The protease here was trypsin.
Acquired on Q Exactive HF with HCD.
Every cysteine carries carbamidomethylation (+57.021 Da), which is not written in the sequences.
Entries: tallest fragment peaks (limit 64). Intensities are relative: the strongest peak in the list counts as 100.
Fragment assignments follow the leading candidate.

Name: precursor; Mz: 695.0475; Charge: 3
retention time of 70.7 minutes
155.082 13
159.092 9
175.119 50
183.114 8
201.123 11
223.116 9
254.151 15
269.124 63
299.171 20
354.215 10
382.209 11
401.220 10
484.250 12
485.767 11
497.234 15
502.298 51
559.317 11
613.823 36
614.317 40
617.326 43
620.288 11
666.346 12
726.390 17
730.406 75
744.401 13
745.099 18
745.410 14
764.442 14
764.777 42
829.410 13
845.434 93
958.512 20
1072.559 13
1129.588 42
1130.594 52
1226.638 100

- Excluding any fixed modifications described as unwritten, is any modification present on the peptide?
  No reportable modification.

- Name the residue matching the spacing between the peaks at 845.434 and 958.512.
  It works out to 113.078, which fits leucine or isoleucine (L/I) (residue mass 113.084).

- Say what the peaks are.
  {"1226.638": "y11", "845.434": "y7", "730.406": "y6", "269.124": "internal PGN", "1130.594": "y10 M+1", "502.298": "y4", "175.119": "y1", "617.326": "y5", "1129.588": "y10", "613.823": "y11++", "299.171": "b3", "958.512": "y8", "726.390": "b8-H2O", "497.234": "internal PGNLD", "744.401": "b8", "1072.559": "y9", "155.082": "internal PG", "382.209": "internal IPGN"}

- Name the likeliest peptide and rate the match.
  1. IQGIGAGFIPGNLDLDLVDR (secure)